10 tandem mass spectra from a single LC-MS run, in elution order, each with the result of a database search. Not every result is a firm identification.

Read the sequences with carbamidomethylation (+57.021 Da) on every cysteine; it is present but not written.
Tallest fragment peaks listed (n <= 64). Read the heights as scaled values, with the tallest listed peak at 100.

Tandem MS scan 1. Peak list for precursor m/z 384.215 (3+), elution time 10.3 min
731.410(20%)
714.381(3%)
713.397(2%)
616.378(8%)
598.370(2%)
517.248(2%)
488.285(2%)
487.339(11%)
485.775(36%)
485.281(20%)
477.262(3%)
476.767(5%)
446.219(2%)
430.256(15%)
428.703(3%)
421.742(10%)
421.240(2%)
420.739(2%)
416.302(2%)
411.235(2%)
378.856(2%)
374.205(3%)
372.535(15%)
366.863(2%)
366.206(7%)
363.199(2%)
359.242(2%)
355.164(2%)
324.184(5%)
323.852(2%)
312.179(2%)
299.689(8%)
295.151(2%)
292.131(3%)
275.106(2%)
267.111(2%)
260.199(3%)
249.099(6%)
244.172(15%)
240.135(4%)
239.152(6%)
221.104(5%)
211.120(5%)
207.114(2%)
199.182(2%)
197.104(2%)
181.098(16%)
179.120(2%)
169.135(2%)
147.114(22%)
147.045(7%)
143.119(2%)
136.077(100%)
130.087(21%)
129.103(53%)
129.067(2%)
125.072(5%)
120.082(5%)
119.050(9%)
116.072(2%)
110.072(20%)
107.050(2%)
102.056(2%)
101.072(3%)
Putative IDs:
1) YQKDEARIK | high, 99%
Interpreted peaks:
731.410(20%) "y6"
714.381(3%) "y6-17"
713.397(2%) "y6-18"
616.378(8%) "y5"
598.370(2%) "y5-18"
517.248(2%) "b4-18"
488.285(2%) "none"
487.339(11%) "y4"
485.775(36%) "y8-17^2"
485.281(20%) "y8-18^2"
477.262(3%) "none"
476.767(5%) "none"
446.219(2%) "b7^2"
430.256(15%) "y7^2"
428.703(3%) "none"
421.742(10%) "y7-17^2"
421.240(2%) "none"
420.739(2%) "none"
416.302(2%) "y3"
411.235(2%) "none"
378.856(2%) "none"
374.205(3%) "none"
372.535(15%) "none"
366.863(2%) "none"
366.206(7%) "y6^2"
363.199(2%) "none"
359.242(2%) "none"
355.164(2%) "none"
324.184(5%) "none"
323.852(2%) "none"
312.179(2%) "none"
299.689(8%) "y5-18^2"
295.151(2%) "none"
292.131(3%) "b2"
275.106(2%) "b2-17"
267.111(2%) "none"
260.199(3%) "y2"
249.099(6%) "none"
244.172(15%) "y4^2"
240.135(4%) "none"
239.152(6%) "none"
221.104(5%) "none"
211.120(5%) "none"
207.114(2%) "none"
199.182(2%) "none"
197.104(2%) "none"
181.098(16%) "none"
179.120(2%) "none"
169.135(2%) "none"
147.114(22%) "y1"
147.045(7%) "none"
143.119(2%) "none"
136.077(100%) "immonium Y"
130.087(21%) "y1-17"
129.103(53%) "y1-18"
129.067(2%) "none"
125.072(5%) "none"
120.082(5%) "none"
119.050(9%) "none"
116.072(2%) "none"
110.072(20%) "none"
107.050(2%) "none"
102.056(2%) "immonium E"
101.072(3%) "immonium Q"

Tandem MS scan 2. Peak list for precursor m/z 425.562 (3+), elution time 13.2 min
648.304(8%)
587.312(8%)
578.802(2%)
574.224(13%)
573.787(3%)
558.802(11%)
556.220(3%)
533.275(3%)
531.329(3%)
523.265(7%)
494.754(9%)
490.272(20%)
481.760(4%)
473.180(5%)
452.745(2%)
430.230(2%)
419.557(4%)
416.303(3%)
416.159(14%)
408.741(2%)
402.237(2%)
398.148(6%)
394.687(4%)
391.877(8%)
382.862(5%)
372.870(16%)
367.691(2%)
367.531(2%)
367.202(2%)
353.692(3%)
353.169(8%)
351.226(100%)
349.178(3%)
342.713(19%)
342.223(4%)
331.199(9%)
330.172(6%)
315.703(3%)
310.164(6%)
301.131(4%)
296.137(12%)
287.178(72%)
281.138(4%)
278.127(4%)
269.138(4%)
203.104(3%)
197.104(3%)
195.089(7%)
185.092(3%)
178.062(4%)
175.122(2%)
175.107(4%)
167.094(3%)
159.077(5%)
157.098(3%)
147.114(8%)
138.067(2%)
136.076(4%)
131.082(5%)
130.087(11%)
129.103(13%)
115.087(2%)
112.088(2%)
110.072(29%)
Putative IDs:
1) TGHYDLRERK | high, 99%
Interpreted peaks:
648.304(8%) "none"
587.312(8%) "y9^2"
578.802(2%) "y9-17^2"
574.224(13%) "b5"
573.787(3%) "none"
558.802(11%) "y8^2"
556.220(3%) "b5-18"
533.275(3%) "none"
531.329(3%) "none"
523.265(7%) "none"
494.754(9%) "none"
490.272(20%) "y7^2"
481.760(4%) "y7-17^2"
473.180(5%) "GHYD internal"
452.745(2%) "none"
430.230(2%) "none"
419.557(4%) "p-18^3"
416.303(3%) "none"
416.159(14%) "HYD internal"
408.741(2%) "y6^2"
402.237(2%) "none"
398.148(6%) "none"
394.687(4%) "none"
391.877(8%) "y9^3"
382.862(5%) "none"
372.870(16%) "y8^3"
367.691(2%) "none"
367.531(2%) "none"
367.202(2%) "none"
353.692(3%) "none"
353.169(8%) "none"
351.226(100%) "y5^2"
349.178(3%) "none"
342.713(19%) "y5-17^2"
342.223(4%) "y5-18^2"
331.199(9%) "none"
330.172(6%) "none"
315.703(3%) "none"
310.164(6%) "none"
301.131(4%) "HY internal"
296.137(12%) "b3"
287.178(72%) "none"
281.138(4%) "none"
278.127(4%) "b3-18"
269.138(4%) "none"
203.104(3%) "none"
197.104(3%) "none"
195.089(7%) "GH internal"
185.092(3%) "none"
178.062(4%) "none"
175.122(2%) "none"
175.107(4%) "none"
167.094(3%) "GH-28 internal"
159.077(5%) "b2"
157.098(3%) "none"
147.114(8%) "y1"
138.067(2%) "none"
136.076(4%) "immonium Y"
131.082(5%) "a2"
130.087(11%) "y1-17"
129.103(13%) "y1-18"
115.087(2%) "none"
112.088(2%) "immonium R-17"
110.072(29%) "immonium H"

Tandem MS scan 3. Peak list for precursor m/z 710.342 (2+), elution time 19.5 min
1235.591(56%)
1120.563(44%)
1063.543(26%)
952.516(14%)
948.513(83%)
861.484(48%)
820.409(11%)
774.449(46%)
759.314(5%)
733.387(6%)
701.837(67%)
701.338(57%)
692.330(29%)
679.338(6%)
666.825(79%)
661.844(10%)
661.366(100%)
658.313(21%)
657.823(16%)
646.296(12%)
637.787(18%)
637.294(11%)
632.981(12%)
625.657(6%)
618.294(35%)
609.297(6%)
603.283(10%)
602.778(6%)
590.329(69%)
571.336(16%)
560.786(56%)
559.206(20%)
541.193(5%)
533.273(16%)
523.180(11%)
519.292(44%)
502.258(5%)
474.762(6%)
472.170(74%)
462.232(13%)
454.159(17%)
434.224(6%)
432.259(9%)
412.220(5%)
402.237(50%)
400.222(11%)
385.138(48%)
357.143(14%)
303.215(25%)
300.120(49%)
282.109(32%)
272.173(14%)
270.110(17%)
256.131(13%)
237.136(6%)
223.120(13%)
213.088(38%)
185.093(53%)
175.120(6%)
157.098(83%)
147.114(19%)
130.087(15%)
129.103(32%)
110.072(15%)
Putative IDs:
1) SPDGDSSLAASERK | high, 99%
Interpreted peaks:
1235.591(56%) "y12"
1120.563(44%) "y11"
1063.543(26%) "y10"
952.516(14%) "none"
948.513(83%) "y9"
861.484(48%) "y8"
820.409(11%) "none"
774.449(46%) "y7"
759.314(5%) "b8"
733.387(6%) "none"
701.837(67%) "p-17^2"
701.338(57%) "p-18^2"
692.330(29%) "none"
679.338(6%) "none"
666.825(79%) "y13^2"
661.844(10%) "none"
661.366(100%) "y6"
658.313(21%) "y13-17^2"
657.823(16%) "y13-18^2"
646.296(12%) "none"
637.787(18%) "none"
637.294(11%) "b13^2"
632.981(12%) "none"
625.657(6%) "none"
618.294(35%) "y12^2"
609.297(6%) "y12-18^2"
603.283(10%) "none"
602.778(6%) "none"
590.329(69%) "y5"
571.336(16%) "none"
560.786(56%) "y11^2"
559.206(20%) "b6"
541.193(5%) "b6-18"
533.273(16%) "none"
523.180(11%) "none"
519.292(44%) "y4"
502.258(5%) "none"
474.762(6%) "y9^2"
472.170(74%) "b5"
462.232(13%) "none"
454.159(17%) "b5-18"
434.224(6%) "none"
432.259(9%) "y3"
412.220(5%) "none"
402.237(50%) "none"
400.222(11%) "none"
385.138(48%) "PDGD internal"
357.143(14%) "b4"
303.215(25%) "y2"
300.120(49%) "b3"
282.109(32%) "b3-18"
272.173(14%) "none"
270.110(17%) "PDG internal"
256.131(13%) "none"
237.136(6%) "none"
223.120(13%) "none"
213.088(38%) "PD internal"
185.093(53%) "b2"
175.120(6%) "none"
157.098(83%) "a2"
147.114(19%) "y1"
130.087(15%) "y1-17"
129.103(32%) "y1-18"
110.072(15%) "none"

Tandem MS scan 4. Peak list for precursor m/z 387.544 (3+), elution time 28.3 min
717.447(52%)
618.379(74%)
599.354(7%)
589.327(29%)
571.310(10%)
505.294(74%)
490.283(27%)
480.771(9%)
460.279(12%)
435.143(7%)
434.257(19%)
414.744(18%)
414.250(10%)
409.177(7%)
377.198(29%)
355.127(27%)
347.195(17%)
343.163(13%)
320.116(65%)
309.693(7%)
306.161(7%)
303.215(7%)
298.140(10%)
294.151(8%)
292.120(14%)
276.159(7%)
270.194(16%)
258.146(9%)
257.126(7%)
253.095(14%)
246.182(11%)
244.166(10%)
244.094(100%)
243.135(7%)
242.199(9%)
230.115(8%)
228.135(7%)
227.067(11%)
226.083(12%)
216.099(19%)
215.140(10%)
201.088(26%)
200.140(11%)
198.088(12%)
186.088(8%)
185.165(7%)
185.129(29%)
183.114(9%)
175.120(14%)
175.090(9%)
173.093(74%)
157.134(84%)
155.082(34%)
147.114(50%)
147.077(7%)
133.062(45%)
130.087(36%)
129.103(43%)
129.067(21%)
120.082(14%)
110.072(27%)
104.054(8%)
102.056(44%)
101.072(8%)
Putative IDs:
1) AEN[+0.9840]QVLAMRK | low, 55%
2) AENQ[+0.9840]VLAMRK | low, 45%
Interpreted peaks (top candidate):
717.447(52%) "y6"
618.379(74%) "y5"
599.354(7%) "none"
589.327(29%) "none"
571.310(10%) "none"
505.294(74%) "y4"
490.283(27%) "none"
480.771(9%) "y8^2"
460.279(12%) "none"
435.143(7%) "none"
434.257(19%) "y3"
414.744(18%) "y7-17^2"
414.250(10%) "none"
409.177(7%) "none"
377.198(29%) "none"
355.127(27%) "none"
347.195(17%) "none"
343.163(13%) "N[+0.9840]QV internal"
320.116(65%) "none"
309.693(7%) "y5^2"
306.161(7%) "none"
303.215(7%) "y2"
298.140(10%) "none"
294.151(8%) "none"
292.120(14%) "none"
276.159(7%) "none"
270.194(16%) "none"
258.146(9%) "none"
257.126(7%) "none"
253.095(14%) "none"
246.182(11%) "none"
244.166(10%) "none"
244.094(100%) "none"
243.135(7%) "none"
242.199(9%) "none"
230.115(8%) "none"
228.135(7%) "none"
227.067(11%) "none"
226.083(12%) "none"
216.099(19%) "none"
215.140(10%) "none"
201.088(26%) "b2"
200.140(11%) "none"
198.088(12%) "none"
186.088(8%) "none"
185.165(7%) "none"
185.129(29%) "none"
183.114(9%) "none"
175.120(14%) "none"
175.090(9%) "none"
173.093(74%) "a2"
157.134(84%) "none"
155.082(34%) "none"
147.114(50%) "y1"
147.077(7%) "none"
133.062(45%) "none"
130.087(36%) "y1-17"
129.103(43%) "y1-18"
129.067(21%) "none"
120.082(14%) "none"
110.072(27%) "none"
104.054(8%) "immonium M"
102.056(44%) "immonium E"
101.072(8%) "immonium Q"

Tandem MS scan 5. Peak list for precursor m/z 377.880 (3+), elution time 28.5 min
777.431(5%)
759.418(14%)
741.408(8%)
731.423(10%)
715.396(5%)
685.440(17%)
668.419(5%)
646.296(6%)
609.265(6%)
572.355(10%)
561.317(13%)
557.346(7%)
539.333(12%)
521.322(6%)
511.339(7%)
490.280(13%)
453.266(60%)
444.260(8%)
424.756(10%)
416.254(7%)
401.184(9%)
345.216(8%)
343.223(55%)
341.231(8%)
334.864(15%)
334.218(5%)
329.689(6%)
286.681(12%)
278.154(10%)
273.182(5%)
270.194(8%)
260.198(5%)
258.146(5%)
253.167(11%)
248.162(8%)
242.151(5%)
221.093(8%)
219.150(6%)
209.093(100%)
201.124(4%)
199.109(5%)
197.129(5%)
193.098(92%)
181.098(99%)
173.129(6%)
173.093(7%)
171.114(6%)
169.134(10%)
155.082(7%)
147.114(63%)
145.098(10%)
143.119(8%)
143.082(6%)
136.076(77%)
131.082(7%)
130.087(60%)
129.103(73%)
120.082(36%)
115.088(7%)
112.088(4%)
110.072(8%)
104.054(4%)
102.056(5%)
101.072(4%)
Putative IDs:
1) EPGYIRAPTK | high, 99%
Interpreted peaks:
777.431(5%) "none"
759.418(14%) "none"
741.408(8%) "none"
731.423(10%) "none"
715.396(5%) "none"
685.440(17%) "y6"
668.419(5%) "y6-17"
646.296(6%) "none"
609.265(6%) "none"
572.355(10%) "y5"
561.317(13%) "none"
557.346(7%) "none"
539.333(12%) "none"
521.322(6%) "none"
511.339(7%) "none"
490.280(13%) "GYIR internal"
453.266(60%) "y8^2"
444.260(8%) "y8-18^2"
424.756(10%) "y7^2"
416.254(7%) "y4"
401.184(9%) "none"
345.216(8%) "y3"
343.223(55%) "y6^2"
341.231(8%) "IRA internal"
334.864(15%) "y9^3"
334.218(5%) "y6-18^2"
329.689(6%) "none"
286.681(12%) "y5^2"
278.154(10%) "none"
273.182(5%) "none"
270.194(8%) "IR internal"
260.198(5%) "none"
258.146(5%) "none"
253.167(11%) "none"
248.162(8%) "y2"
242.151(5%) "none"
221.093(8%) "GY internal"
219.150(6%) "none"
209.093(100%) "b2-18"
201.124(4%) "none"
199.109(5%) "a2"
197.129(5%) "none"
193.098(92%) "GY-28 internal"
181.098(99%) "none"
173.129(6%) "none"
173.093(7%) "none"
171.114(6%) "none"
169.134(10%) "none"
155.082(7%) "PG internal"
147.114(63%) "y1"
145.098(10%) "none"
143.119(8%) "none"
143.082(6%) "none"
136.076(77%) "immonium Y"
131.082(7%) "none"
130.087(60%) "y1-17"
129.103(73%) "y1-18"
120.082(36%) "none"
115.088(7%) "none"
112.088(4%) "immonium R-17"
110.072(8%) "none"
104.054(4%) "none"
102.056(5%) "a1"
101.072(4%) "none"

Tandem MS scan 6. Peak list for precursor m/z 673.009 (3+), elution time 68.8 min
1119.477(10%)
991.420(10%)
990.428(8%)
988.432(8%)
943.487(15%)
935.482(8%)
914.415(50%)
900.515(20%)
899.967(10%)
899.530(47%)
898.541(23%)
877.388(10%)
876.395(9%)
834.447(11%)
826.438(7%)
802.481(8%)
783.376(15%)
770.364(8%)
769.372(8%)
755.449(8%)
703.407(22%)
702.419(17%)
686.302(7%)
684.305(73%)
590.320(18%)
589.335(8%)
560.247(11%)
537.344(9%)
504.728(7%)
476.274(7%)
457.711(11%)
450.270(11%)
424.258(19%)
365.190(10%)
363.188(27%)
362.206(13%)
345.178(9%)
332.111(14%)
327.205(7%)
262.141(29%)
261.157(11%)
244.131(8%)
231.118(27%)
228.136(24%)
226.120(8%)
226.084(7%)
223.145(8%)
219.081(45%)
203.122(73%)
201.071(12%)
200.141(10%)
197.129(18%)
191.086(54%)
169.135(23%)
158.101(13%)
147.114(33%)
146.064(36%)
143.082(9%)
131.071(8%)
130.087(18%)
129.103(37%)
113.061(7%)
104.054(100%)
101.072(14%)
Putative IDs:
1) MSMANRGQNQPVLNITN[+0.9840]K | medium, 75%
2) MSMANRGQNQ[+0.9840]PVLNITNK | very low, 10%
3) MSMANRGQN[+0.9840]QPVLNITNK | very low, 10%
Interpreted peaks (top candidate):
1119.477(10%) "none"
991.420(10%) "none"
990.428(8%) "b9"
988.432(8%) "none"
943.487(15%) "y17^2"
935.482(8%) "none"
914.415(50%) "none"
900.515(20%) "none"
899.967(10%) "y16^2"
899.530(47%) "y8"
898.541(23%) "none"
877.388(10%) "none"
876.395(9%) "b8"
834.447(11%) "y15^2"
826.438(7%) "none"
802.481(8%) "y7"
783.376(15%) "none"
770.364(8%) "none"
769.372(8%) "none"
755.449(8%) "none"
703.407(22%) "y6"
702.419(17%) "none"
686.302(7%) "none"
684.305(73%) "none"
590.320(18%) "y5"
589.335(8%) "none"
560.247(11%) "none"
537.344(9%) "PVLNI internal"
504.728(7%) "none"
476.274(7%) "y4"
457.711(11%) "none"
450.270(11%) "y8^2"
424.258(19%) "PVLN internal"
365.190(10%) "none"
363.188(27%) "y3"
362.206(13%) "none"
345.178(9%) "y3-18"
332.111(14%) "b3-18"
327.205(7%) "VLN internal"
262.141(29%) "y2"
261.157(11%) "none"
244.131(8%) "y2-18"
231.118(27%) "none"
228.136(24%) "LN internal"
226.120(8%) "QP internal"
226.084(7%) "none"
223.145(8%) "none"
219.081(45%) "b2"
203.122(73%) "none"
201.071(12%) "b2-18"
200.141(10%) "LN-28 internal"
197.129(18%) "PV internal"
191.086(54%) "a2"
169.135(23%) "PV-28 internal"
158.101(13%) "none"
147.114(33%) "y1"
146.064(36%) "none"
143.082(9%) "none"
131.071(8%) "none"
130.087(18%) "y1-17"
129.103(37%) "y1-18"
113.061(7%) "none"
104.054(100%) "immonium M"
101.072(14%) "immonium Q"

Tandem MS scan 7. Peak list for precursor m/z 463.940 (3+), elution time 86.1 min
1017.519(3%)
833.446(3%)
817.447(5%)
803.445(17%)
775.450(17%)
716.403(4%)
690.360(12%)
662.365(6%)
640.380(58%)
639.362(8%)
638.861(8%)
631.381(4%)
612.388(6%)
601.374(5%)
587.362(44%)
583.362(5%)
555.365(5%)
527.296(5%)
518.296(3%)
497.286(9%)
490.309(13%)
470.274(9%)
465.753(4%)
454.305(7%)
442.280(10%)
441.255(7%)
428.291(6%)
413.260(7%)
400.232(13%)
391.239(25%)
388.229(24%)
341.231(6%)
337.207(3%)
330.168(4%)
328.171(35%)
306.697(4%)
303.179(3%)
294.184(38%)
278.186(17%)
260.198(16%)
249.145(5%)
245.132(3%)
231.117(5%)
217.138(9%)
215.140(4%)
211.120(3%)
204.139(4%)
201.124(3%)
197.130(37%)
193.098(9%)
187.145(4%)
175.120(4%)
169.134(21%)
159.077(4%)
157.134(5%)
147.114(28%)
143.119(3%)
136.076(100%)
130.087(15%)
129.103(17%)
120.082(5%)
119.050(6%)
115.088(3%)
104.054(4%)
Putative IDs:
1) IAREIGYPVMIK | high, 99%
Interpreted peaks:
1017.519(3%) "none"
833.446(3%) "none"
817.447(5%) "none"
803.445(17%) "b7"
775.450(17%) "a7"
716.403(4%) "none"
690.360(12%) "none"
662.365(6%) "none"
640.380(58%) "b6"
639.362(8%) "y11^2 isotope"
638.861(8%) "y11^2"
631.381(4%) "none"
612.388(6%) "a6"
601.374(5%) "none"
587.362(44%) "y5"
583.362(5%) "b5"
555.365(5%) "a5"
527.296(5%) "none"
518.296(3%) "none"
497.286(9%) "none"
490.309(13%) "y4"
470.274(9%) "b4"
465.753(4%) "none"
454.305(7%) "none"
442.280(10%) "a4"
441.255(7%) "PVMI internal"
428.291(6%) "none"
413.260(7%) "none"
400.232(13%) "none"
391.239(25%) "y3"
388.229(24%) "none"
341.231(6%) "b3"
337.207(3%) "none"
330.168(4%) "none"
328.171(35%) "PVM internal"
306.697(4%) "none"
303.179(3%) "none"
294.184(38%) "y5^2"
278.186(17%) "none"
260.198(16%) "y2"
249.145(5%) "none"
245.132(3%) "MI internal"
231.117(5%) "VM internal"
217.138(9%) "MI-28 internal"
215.140(4%) "none"
211.120(3%) "none"
204.139(4%) "none"
201.124(3%) "none"
197.130(37%) "PV internal"
193.098(9%) "none"
187.145(4%) "none"
175.120(4%) "none"
169.134(21%) "PV-28 internal"
159.077(4%) "none"
157.134(5%) "a2"
147.114(28%) "y1"
143.119(3%) "none"
136.076(100%) "immonium Y"
130.087(15%) "y1-17"
129.103(17%) "y1-18"
120.082(5%) "none"
119.050(6%) "none"
115.088(3%) "none"
104.054(4%) "immonium M"

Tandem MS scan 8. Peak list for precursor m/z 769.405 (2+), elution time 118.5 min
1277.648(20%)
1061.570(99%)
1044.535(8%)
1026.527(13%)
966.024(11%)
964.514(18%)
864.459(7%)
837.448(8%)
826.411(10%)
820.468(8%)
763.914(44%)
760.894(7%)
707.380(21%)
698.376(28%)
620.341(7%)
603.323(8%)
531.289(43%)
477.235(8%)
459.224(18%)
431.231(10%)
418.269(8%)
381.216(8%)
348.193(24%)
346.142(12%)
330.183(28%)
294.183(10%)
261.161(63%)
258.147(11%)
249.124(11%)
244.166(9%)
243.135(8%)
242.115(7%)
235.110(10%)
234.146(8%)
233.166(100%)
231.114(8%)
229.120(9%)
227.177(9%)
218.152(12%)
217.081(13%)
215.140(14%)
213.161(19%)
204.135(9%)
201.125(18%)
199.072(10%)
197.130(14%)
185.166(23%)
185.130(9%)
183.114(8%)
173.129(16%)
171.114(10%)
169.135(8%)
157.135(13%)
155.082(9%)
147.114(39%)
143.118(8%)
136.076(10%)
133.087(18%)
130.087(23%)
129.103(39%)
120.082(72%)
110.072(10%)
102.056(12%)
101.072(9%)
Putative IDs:
1) IFSEPGSLSMATVAK | high, 99%
Interpreted peaks:
1277.648(20%) "y13"
1061.570(99%) "y11"
1044.535(8%) "y11-17"
1026.527(13%) "none"
966.024(11%) "none"
964.514(18%) "y10"
864.459(7%) "none"
837.448(8%) "none"
826.411(10%) "none"
820.468(8%) "y8"
763.914(44%) "none"
760.894(7%) "p-17^2"
707.380(21%) "y7"
698.376(28%) "none"
620.341(7%) "y6"
603.323(8%) "y6-17"
531.289(43%) "y11^2"
477.235(8%) "b4"
459.224(18%) "b4-18"
431.231(10%) "none"
418.269(8%) "y4"
381.216(8%) "none"
348.193(24%) "b3"
346.142(12%) "none"
330.183(28%) "b3-18"
294.183(10%) "none"
261.161(63%) "b2"
258.147(11%) "GSL internal"
249.124(11%) "none"
244.166(9%) "none"
243.135(8%) "none"
242.115(7%) "PGS internal"
235.110(10%) "FS internal"
234.146(8%) "none"
233.166(100%) "a2"
231.114(8%) "none"
229.120(9%) "none"
227.177(9%) "none"
218.152(12%) "y2"
217.081(13%) "SE internal"
215.140(14%) "none"
213.161(19%) "none"
204.135(9%) "none"
201.125(18%) "y2-17"
199.072(10%) "SE-18 internal"
197.130(14%) "none"
185.166(23%) "none"
185.130(9%) "none"
183.114(8%) "none"
173.129(16%) "none"
171.114(10%) "VA internal"
169.135(8%) "none"
157.135(13%) "none"
155.082(9%) "PG internal"
147.114(39%) "y1"
143.118(8%) "VA-28 internal"
136.076(10%) "none"
133.087(18%) "none"
130.087(23%) "y1-17"
129.103(39%) "y1-18"
120.082(72%) "immonium F"
110.072(10%) "none"
102.056(12%) "immonium E"
101.072(9%) "none"

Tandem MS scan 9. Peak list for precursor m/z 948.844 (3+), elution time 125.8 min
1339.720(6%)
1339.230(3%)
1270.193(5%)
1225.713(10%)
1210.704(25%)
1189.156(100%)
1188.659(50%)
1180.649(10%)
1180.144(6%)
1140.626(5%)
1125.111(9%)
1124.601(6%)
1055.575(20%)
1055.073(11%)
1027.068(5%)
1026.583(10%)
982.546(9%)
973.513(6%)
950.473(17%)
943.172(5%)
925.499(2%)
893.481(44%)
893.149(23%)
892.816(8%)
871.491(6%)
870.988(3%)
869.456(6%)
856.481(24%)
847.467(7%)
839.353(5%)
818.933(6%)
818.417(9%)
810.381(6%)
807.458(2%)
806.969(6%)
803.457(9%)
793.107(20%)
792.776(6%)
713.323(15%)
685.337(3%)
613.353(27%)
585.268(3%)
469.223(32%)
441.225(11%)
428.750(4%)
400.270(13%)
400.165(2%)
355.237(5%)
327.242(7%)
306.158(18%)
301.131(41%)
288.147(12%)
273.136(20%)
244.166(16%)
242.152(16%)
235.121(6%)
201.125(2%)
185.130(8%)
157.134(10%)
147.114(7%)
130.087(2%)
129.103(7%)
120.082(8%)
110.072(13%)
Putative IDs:
1) APHYPGIGPVDESGIPTAIRTTVDRPK | fairly high, 90%
Interpreted peaks:
1339.720(6%) "none"
1339.230(3%) "none"
1270.193(5%) "y24^2"
1225.713(10%) "none"
1210.704(25%) "none"
1189.156(100%) "y23^2 isotope"
1188.659(50%) "y23^2"
1180.649(10%) "y23-17^2 isotope"
1180.144(6%) "y23-17^2"
1140.626(5%) "none"
1125.111(9%) "none"
1124.601(6%) "none"
1055.575(20%) "y20^2 isotope"
1055.073(11%) "y20^2"
1027.068(5%) "none"
1026.583(10%) "none"
982.546(9%) "none"
973.513(6%) "none"
950.473(17%) "none"
943.172(5%) "p-17^3"
925.499(2%) "none"
893.481(44%) "y25^3 2nd isotope"
893.149(23%) "y25^3 isotope"
892.816(8%) "y25^3"
871.491(6%) "none"
870.988(3%) "y16^2"
869.456(6%) "none"
856.481(24%) "none"
847.467(7%) "none"
839.353(5%) "none"
818.933(6%) "none"
818.417(9%) "none"
810.381(6%) "none"
807.458(2%) "none"
806.969(6%) "none"
803.457(9%) "none"
793.107(20%) "none"
792.776(6%) "none"
713.323(15%) "none"
685.337(3%) "none"
613.353(27%) "none"
585.268(3%) "none"
469.223(32%) "b4"
441.225(11%) "a4"
428.750(4%) "none"
400.270(13%) "y3"
400.165(2%) "none"
355.237(5%) "none"
327.242(7%) "none"
306.158(18%) "b3"
301.131(41%) "none"
288.147(12%) "b3-18"
273.136(20%) "none"
244.166(16%) "y2"
242.152(16%) "none"
235.121(6%) "none"
201.125(2%) "none"
185.130(8%) "none"
157.134(10%) "none"
147.114(7%) "y1"
130.087(2%) "y1-17"
129.103(7%) "y1-18"
120.082(8%) "none"
110.072(13%) "immonium H"

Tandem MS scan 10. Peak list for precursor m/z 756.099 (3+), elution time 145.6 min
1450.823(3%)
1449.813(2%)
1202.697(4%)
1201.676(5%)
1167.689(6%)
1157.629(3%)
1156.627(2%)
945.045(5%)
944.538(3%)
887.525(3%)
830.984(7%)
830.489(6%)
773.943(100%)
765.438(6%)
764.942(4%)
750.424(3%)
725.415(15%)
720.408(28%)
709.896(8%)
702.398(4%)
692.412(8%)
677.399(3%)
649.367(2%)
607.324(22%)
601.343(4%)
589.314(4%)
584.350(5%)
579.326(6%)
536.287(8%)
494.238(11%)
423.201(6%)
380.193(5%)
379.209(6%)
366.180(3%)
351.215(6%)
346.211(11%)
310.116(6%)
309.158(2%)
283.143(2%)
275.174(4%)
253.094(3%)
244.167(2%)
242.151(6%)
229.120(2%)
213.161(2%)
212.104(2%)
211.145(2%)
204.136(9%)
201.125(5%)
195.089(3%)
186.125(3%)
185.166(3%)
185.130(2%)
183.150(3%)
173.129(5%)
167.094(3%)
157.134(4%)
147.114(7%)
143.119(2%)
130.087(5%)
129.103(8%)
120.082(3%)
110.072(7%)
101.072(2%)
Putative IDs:
1) ALGHDLLPPGGAPAGLRVLDAAGK | high, 99%
Interpreted peaks:
1450.823(3%) "y16 isotope"
1449.813(2%) "y16"
1202.697(4%) "none"
1201.676(5%) "none"
1167.689(6%) "y12"
1157.629(3%) "none"
1156.627(2%) "none"
945.045(5%) "y20^2 isotope"
944.538(3%) "y20^2"
887.525(3%) "none"
830.984(7%) "y18^2 isotope"
830.489(6%) "y18^2"
773.943(100%) "y17^2"
765.438(6%) "y17-17^2"
764.942(4%) "y17-18^2"
750.424(3%) "p-17^3"
725.415(15%) "y16^2"
720.408(28%) "b7"
709.896(8%) "none"
702.398(4%) "b7-18"
692.412(8%) "a7"
677.399(3%) "none"
649.367(2%) "none"
607.324(22%) "b6"
601.343(4%) "none"
589.314(4%) "b6-18"
584.350(5%) "y12^2"
579.326(6%) "a6"
536.287(8%) "none"
494.238(11%) "b5"
423.201(6%) "LGHD internal"
380.193(5%) "PPGGA internal"
379.209(6%) "b4"
366.180(3%) "HDL internal"
351.215(6%) "a4"
346.211(11%) "y4"
310.116(6%) "GHD internal"
309.158(2%) "PPGG internal"
283.143(2%) "PGGA internal"
275.174(4%) "y3"
253.094(3%) "HD internal"
244.167(2%) "none"
242.151(6%) "b3"
229.120(2%) "DL internal"
213.161(2%) "VL internal"
212.104(2%) "PGG internal"
211.145(2%) "LP internal"
204.136(9%) "y2"
201.125(5%) "DL-28 internal"
195.089(3%) "GH internal"
186.125(3%) "y2-18"
185.166(3%) "VL-28 internal"
185.130(2%) "b2"
183.150(3%) "LP-28 internal"
173.129(5%) "none"
167.094(3%) "GH-28 internal"
157.134(4%) "a2"
147.114(7%) "y1"
143.119(2%) "none"
130.087(5%) "y1-17"
129.103(8%) "y1-18"
120.082(3%) "none"
110.072(7%) "immonium H"
101.072(2%) "none"

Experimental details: Source species: Homo sapiens. Conditions of this sample: method: Q Exactive, LC-MS/MS. The peptides come from proteins digested with trypsin. Acquired with HCD fragmentation.